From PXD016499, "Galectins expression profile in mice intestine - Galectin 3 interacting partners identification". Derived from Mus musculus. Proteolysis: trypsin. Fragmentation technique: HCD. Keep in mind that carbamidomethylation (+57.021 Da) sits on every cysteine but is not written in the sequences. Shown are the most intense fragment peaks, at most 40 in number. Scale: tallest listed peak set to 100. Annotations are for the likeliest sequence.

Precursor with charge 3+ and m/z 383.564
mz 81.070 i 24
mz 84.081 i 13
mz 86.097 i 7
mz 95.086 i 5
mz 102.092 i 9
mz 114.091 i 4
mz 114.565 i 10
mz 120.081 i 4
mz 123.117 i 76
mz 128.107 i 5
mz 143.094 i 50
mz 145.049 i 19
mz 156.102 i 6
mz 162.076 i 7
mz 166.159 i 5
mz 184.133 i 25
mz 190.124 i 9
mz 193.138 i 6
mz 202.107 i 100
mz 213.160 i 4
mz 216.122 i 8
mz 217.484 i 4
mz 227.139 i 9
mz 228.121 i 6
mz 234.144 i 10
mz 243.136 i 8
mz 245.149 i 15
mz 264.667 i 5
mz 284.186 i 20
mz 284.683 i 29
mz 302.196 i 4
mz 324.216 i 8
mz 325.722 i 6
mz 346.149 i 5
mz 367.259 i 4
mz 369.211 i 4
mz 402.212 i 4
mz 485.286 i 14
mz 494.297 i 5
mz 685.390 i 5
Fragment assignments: no assignments
Proposed peptide: unassigned